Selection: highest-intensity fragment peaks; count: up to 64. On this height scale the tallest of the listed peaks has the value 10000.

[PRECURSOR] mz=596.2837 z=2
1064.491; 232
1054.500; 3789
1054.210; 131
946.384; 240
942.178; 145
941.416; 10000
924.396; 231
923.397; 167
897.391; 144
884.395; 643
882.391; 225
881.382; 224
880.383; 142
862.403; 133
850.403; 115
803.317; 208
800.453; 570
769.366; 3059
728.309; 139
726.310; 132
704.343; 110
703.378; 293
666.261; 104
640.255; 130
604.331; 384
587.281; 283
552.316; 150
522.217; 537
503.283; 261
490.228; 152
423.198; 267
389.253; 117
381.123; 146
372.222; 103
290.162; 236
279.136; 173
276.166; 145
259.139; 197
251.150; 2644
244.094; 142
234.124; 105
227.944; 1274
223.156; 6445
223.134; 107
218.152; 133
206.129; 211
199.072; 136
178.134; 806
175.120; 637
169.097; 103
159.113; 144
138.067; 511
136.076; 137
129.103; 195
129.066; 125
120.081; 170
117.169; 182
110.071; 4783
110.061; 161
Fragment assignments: 175.120 (y1), 276.166 (y2), 389.253 (y3), 552.316 (y4), 769.366 (y6), 884.395 (y7), 941.416 (y8), 1054.500 (y9), 251.150 (b2), 423.198 (b4), 640.255 (b6), 803.317 (b7), 259.139 (y2-17), 372.222 (y3-17), 923.397 (y8-18), 924.396 (y8-17), 290.162 (b3-18), 223.156 (a2), 587.281 (parent-18^2+), 381.123 (int(GC[Carbamidomethyl]Y)), 110.071 (immonium H), 136.076 (immonium Y)
Proposed sequence: HIGDGC[Carbamidomethyl]YLTR
Certainty: very high
Modified residues: carbamidomethylation on C6
Elemental formula: C50H78N16O16S
Matched intensity: 79%
Order taken from the database: G5-C6

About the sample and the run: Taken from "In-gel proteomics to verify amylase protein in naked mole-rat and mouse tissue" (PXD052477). The study covers Mus musculus and Heterocephalus glaber. Conditions of this sample: extract: in-gel tryptic digest. Proteins were proteolysed with trypsin. Fragmentation was carried out by HCD, with Orbitrap Exploris 480 as the instrument.